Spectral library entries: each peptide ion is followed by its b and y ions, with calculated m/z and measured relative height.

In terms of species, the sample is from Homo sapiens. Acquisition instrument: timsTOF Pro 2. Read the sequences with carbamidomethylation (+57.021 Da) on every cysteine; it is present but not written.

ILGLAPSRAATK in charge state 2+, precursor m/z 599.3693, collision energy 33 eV
(227.175 40) [b2], (284.197 48) [b3], (319.198 51) [y3], (390.235 20) [y4], (397.281 10) [b4]
(468.318 37) [b5], (633.368 19) [y6], (730.421 100) [y7], (801.458 94) [y8], (808.504 17) [b8]
(914.542 40) [y9], (950.578 19) [b10], (971.563 60) [y10], (1051.626 20) [b11], (1084.647 21) [y11]

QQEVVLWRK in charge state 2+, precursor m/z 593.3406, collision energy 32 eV
(303.214 47) [y2], (489.293 45) [y3], (584.304 17) [b5], (602.377 100) [y4], (701.446 47) [y5]
(800.514 68) [y6], (929.557 64) [y7], (1039.568 37) [b8], (1057.615 33) [y8]

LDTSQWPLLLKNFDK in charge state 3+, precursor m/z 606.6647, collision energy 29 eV
(330.166 51) [b3], (417.198 28) [b4], (523.251 41) [y4], (544.329 85) [y9++], (545.257 65) [b5]
(637.369 72) [y10++], (648.372 64) [b11++], (651.346 32) [y5], (701.398 73) [y11++], (744.914 21) [y12++]
(795.438 100) [y13++], (828.389 56) [b7], (852.951 24) [y14++], (990.598 48) [y8], (1054.557 43) [b9]
(1087.651 38) [y9], (1273.730 42) [y10]

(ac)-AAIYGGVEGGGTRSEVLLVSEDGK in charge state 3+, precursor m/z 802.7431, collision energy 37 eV
(298.176 34) [b3], (319.161 24) [y3], (461.239 30) [b4], (480.274 33) [y9++], (518.261 31) [b5]
(535.236 32) [y5], (575.282 16) [b6], (634.304 20) [y6], (747.388 30) [y7], (802.418 26) [y16++]
(803.393 25) [b8], (860.472 26) [y8], (866.939 2) [y17++], (916.473 29) [y18++], (936.497 30) [b19++]
(944.984 22) [y19++], (959.541 20) [y9], (973.495 100) [y20++], (974.458 34) [b11], (1044.534 18) [b21++]
(1055.027 51) [y21++], (1111.569 17) [y22++], (1432.764 9) [y13]

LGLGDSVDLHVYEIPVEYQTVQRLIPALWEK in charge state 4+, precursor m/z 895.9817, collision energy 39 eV
(284.197 45) [b3], (428.750 87) [y7++], (456.245 28) [b5], (553.796 19) [b11++], (627.372 71) [y10++]
(635.327 67) [b12++], (699.849 100) [b13++], (743.409 40) [y6], (756.391 28) [b14++], (757.373 57) [b8]
(791.459 53) [y13++], (870.457 45) [b9], (937.512 37) [y15++], (987.046 72) [y16++], (1007.516 6) [b10]
(1035.573 46) [y17++], (1156.636 64) [y19++], (1238.168 33) [y20++], (1269.647 35) [b12], (1287.702 37) [y21++]
(1398.690 27) [b13], (1511.774 53) [b14], (1563.337 40) [y26++]

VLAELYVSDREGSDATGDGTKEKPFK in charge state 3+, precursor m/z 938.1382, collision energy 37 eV
(413.239 51) [b4], (467.771 57) [y8++], (526.324 84) [b5], (604.320 83) [y11++], (639.838 79) [y12++]
(648.372 43) [y5], (776.466 36) [y6], (875.487 47) [b8], (1062.514 100) [y20++], (1144.046 68) [y21++]
(1200.588 55) [y22++], (1207.632 47) [y11], (1300.627 49) [y24++]

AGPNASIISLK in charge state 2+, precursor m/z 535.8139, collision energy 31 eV
(260.197 53) [y2], (340.162 53) [b4], (347.229 31) [y3], (411.199 100) [b5], (460.313 33) [y4]
(498.231 53) [b6], (573.397 62) [y5], (611.315 75) [b7], (660.429 87) [y6], (731.466 92) [y7]
(845.509 66) [y8], (942.562 51) [y9], (999.583 34) [y10]

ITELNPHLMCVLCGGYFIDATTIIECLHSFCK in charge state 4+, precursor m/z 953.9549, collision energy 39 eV
(215.139 55) [b2], (344.182 51) [b3], (454.212 63) [y3], (571.309 58) [b5], (605.291 58) [b10++]
(654.826 74) [b11++], (678.303 37) [y5], (704.342 46) [y11++], (711.368 80) [b12++], (754.865 49) [y12++]
(790.384 50) [y13++], (791.387 34) [y6], (805.420 42) [b7], (819.894 39) [b14++], (847.897 78) [y14++]
(848.404 45) [b15++], (904.440 27) [y15++], (929.936 77) [b16++], (951.418 30) [y7], (977.974 100) [y16++]
(1003.470 38) [b17++], (1049.545 14) [b9], (1059.505 87) [y17++], (1060.012 27) [b18++], (1088.016 49) [y18++]
(1116.527 45) [y19++], (1117.526 66) [b19++], (1193.544 5) [y9], (1196.542 38) [y20++], (1203.568 23) [b21++]
(1209.575 49) [b10], (1253.084 46) [y21++], (1254.092 56) [b22++], (1308.644 30) [b11], (1310.634 28) [b23++]
(1407.676 48) [y11], (1421.728 43) [b12]

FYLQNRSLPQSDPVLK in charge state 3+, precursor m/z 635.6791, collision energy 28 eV
(260.197 17) [y2], (311.139 45) [b2], (411.716 33) [b6++], (424.223 33) [b3], (442.248 26) [y8++]
(455.233 45) [b7++], (456.318 8) [y4], (498.790 27) [y9++], (511.775 43) [b8++], (571.345 21) [y5]
(620.356 18) [y11++], (624.330 13) [b10++], (658.377 18) [y6], (677.378 18) [y12++], (725.360 5) [b12++]
(741.407 44) [y13++], (786.436 17) [y7], (797.949 100) [y14++], (822.426 17) [b6], (879.481 34) [y15++]
(879.962 29) [b15++], (883.488 42) [y8], (909.458 13) [b7], (996.572 16) [y9], (1022.542 78) [b8]
(1083.604 9) [y10], (1449.712 9) [b12]

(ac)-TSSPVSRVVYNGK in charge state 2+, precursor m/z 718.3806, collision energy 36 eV
(318.130 57) [b3], (318.177 43) [y3], (415.182 37) [b4], (481.241 43) [y4], (580.309 34) [y5]
(601.283 50) [b6], (679.377 24) [y6], (757.384 26) [b7], (856.452 17) [b8], (922.510 100) [y8]
(955.521 45) [b9], (1118.584 43) [b10], (1118.632 55) [y10], (1232.627 64) [b11], (1289.648 22) [b12]